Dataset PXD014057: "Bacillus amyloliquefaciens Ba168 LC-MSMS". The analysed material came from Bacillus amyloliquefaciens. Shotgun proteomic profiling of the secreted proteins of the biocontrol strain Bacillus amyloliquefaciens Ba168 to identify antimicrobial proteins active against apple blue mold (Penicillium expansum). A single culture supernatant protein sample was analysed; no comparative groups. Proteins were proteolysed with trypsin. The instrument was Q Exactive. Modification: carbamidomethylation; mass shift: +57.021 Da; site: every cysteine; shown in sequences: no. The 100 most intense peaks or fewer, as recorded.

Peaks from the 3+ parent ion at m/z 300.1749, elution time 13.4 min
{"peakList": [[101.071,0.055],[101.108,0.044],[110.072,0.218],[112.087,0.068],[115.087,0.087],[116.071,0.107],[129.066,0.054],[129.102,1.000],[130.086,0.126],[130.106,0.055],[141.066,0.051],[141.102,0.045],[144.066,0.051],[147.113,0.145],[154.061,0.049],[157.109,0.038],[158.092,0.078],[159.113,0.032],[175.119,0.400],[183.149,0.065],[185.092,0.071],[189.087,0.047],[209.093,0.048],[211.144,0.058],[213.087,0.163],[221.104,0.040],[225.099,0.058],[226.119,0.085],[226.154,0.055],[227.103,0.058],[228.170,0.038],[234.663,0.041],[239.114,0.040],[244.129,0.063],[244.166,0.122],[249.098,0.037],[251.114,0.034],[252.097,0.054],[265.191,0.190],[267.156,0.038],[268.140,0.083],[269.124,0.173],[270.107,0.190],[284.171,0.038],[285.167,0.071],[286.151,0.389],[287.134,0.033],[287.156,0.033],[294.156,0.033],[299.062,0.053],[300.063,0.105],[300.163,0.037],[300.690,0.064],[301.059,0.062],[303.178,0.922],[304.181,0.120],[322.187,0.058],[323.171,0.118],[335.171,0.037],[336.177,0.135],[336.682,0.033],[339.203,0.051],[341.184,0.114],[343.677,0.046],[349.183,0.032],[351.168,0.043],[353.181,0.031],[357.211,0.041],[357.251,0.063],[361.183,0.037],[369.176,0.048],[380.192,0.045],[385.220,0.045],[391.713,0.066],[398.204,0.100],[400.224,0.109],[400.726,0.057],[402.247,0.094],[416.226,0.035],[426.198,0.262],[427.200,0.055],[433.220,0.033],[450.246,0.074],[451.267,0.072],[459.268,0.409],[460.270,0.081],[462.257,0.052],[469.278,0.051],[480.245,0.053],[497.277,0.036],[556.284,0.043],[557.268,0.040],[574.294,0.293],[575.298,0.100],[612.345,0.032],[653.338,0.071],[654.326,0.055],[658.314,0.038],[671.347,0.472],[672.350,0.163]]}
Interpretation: VKPDGVQR
Estimated confidence: near certain
Other candidates: none
Molecular formula: C38H67N13O12
Monoisotopic mass: 897.5032 Da
Precursor error: -0.4 ppm
Intensity explained: 52%
Backbone bonds with an ion: 7 of 7
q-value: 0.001
From protein: Nucleoside diphosphate kinase (ndk, A0AAP3YBV5)
Location: 8-15
Protein's organism: Bacillus amyloliquefaciens
Order not shown by the fragments: none
Peak labels: y2 at 303.178 | y6 at 671.347 | y4 at 459.268 | y1 at 175.119 | y2-NH3 at 286.151 | y5 at 574.294 | int(PDG) at 270.107 | y6 isotope at 672.350 | int(PD) at 213.087 | y6^2 at 336.177 | y2 isotope at 304.181 | int(KPD) at 341.184 | y7^2 at 400.224 | y5 isotope at 575.298 | int(KPDG) at 398.204 | y3 at 402.247 | y4 isotope at 460.270 | y1-NH3 at 158.092 | y2-H2O at 285.167 | y6-H2O at 653.338 | int(PD-CO) at 185.092 | immonium R-NH3 at 112.087 | y7-NH3^2 at 391.713 | b2-NH3 at 211.144 | y7^2 isotope at 400.726 | y6-NH3 at 654.326 | int(KP) at 226.154 | immonium Q at 101.071 | b5-NH3 at 480.245 | a5 at 469.278 | int(PDGV) at 369.176 | y3-NH3 at 385.220 | immonium K at 101.108 | y5-H2O at 556.284 | y5-NH3 at 557.268 | y1-H2O at 157.109 | b2 at 228.170 | b5 at 497.277 | y2-NH3 isotope at 287.156